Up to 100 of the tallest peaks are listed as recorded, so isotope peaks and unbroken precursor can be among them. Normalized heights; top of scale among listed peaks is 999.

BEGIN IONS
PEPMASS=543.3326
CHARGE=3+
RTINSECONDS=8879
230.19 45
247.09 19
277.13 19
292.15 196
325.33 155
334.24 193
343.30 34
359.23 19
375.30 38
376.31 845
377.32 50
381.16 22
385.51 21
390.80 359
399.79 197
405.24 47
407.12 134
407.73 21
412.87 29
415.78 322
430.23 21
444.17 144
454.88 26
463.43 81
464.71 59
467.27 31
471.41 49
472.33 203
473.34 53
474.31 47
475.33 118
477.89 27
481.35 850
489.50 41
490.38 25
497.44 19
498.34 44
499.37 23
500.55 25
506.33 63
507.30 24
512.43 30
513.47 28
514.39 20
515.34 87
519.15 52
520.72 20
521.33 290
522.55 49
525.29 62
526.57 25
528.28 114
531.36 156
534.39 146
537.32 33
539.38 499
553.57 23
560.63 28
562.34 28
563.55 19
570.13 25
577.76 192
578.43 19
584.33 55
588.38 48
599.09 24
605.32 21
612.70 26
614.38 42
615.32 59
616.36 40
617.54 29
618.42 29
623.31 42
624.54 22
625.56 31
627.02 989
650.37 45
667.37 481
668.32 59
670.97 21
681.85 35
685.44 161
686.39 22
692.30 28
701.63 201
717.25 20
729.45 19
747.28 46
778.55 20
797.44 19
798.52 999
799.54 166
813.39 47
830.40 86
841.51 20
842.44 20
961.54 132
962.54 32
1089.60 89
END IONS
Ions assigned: 334.24 y3++ or b4-H2O++ | 376.31 y1 | 377.32 y1 isotope | 390.80 b5-H2O++ | 399.79 b5++ | 415.78 y4++ | 471.41 b2 | 472.33 y5++ or b6-H2O++ | 481.35 b6++ | 521.33 y2-H2O | 539.38 y2 | 584.33 b3 | 627.02 b8++ | 650.37 y3-NH3 | 667.37 y3 | 668.32 y3 isotope | 685.44 b4 | 686.39 b4 isotope | 798.52 b5 | 799.54 b5 isotope | 830.40 y4 | 961.54 b6 | 962.54 b6 isotope | 1089.60 b7
Interpretation: [+229.1629]-LQLTLYQYK[+229.1629] - 0.99
Mass error: +0.5 ppm; Share of listed intensity explained: 66%; Bond coverage: 7 of 8; Precursor neutral mass: 1626.976 Da; Residues whose order the peaks leave open: L1-Q2

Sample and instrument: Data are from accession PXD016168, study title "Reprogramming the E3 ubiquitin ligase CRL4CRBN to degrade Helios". Sampled organism(s): Homo sapiens. Experimental condition: run type: fraction series; strain: Jurkat; material: cells; health: T-cell acute lymphoblastic leukemia cell line; time: 4 hours; tmt channels: vehicle (DMSO) x3, ALV1 1 µM, ALV2 1 µM; fraction: 4. Proteins were proteolysed with trypsin. Note that the data were acquired on Orbitrap Fusion Lumos with CID fragmentation. Fragments were measured at unit resolution, so match them within 0.5 m/z.